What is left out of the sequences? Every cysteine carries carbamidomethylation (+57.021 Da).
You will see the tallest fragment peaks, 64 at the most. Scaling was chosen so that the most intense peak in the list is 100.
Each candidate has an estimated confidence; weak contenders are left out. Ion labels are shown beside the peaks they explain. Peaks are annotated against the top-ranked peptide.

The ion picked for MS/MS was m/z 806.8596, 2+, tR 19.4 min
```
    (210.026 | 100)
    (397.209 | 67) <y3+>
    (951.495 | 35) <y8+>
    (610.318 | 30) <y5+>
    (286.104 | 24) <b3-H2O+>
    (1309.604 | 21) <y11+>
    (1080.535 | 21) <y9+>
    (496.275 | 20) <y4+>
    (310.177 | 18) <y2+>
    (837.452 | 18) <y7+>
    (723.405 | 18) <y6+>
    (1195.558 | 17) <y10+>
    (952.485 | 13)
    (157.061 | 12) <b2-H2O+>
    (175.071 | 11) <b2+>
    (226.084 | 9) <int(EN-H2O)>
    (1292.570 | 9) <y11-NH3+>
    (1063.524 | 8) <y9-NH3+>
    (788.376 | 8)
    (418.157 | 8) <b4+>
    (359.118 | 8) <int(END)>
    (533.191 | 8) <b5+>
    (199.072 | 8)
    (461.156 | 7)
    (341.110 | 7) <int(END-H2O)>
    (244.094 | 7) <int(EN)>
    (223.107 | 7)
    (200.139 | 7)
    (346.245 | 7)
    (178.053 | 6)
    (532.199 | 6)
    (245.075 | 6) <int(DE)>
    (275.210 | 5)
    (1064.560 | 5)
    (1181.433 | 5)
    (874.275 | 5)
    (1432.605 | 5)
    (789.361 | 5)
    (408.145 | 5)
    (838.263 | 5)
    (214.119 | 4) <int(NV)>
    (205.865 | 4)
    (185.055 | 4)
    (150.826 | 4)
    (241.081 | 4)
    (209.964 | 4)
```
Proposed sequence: SSENDENNLNVSYK
How sure: 99%
Chemical formula: C65H101N19O29
Monoisotopic mass: 1611.7013 Da
Precursor error: +2.1 ppm
Intensity explained: 63%
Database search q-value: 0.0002
Residues the ladder does not order: Y13-K14

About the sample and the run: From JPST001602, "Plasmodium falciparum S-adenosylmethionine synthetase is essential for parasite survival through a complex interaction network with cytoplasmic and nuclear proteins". Experimental condition: organism: Plasmodium falciparum; strain: NF54; extract: streptavidin pull-down of biotinylated proteins; method: nanoLC-MS/MS Orbitrap Exploris 480 DDA positive mode. The digesting enzyme was trypsin. Note that fragmentation was by HCD.